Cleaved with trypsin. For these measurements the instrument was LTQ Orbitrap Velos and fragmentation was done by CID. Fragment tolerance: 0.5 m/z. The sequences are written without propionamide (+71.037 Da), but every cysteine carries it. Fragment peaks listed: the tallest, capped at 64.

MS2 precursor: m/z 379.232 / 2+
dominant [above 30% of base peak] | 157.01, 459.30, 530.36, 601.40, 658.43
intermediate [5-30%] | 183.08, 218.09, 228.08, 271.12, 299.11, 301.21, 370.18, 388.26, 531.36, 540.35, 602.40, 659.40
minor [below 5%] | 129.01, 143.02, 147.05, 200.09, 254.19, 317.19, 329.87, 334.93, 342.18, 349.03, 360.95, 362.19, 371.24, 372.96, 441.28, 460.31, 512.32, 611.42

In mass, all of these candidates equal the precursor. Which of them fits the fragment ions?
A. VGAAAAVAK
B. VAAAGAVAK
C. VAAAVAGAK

It's A: VGAAAAVAK.

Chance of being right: 99%
What each peak is: 601.40 (y7), 658.43 (y8), 530.36 (y6), 459.30 (y5), 157.01 (b2), 228.08 (b3), 659.40 (y8 M+1), 602.40 (y7 M+1), 299.11 (b4), 301.21 (y7(2+)), 388.26 (y4), 531.36 (y6 M+1), 218.09 (y2), 540.35 (b7), 317.19 (y3), 460.31 (y5 M+1), 611.42 (b8), 441.28 (b6), 342.18 (a5)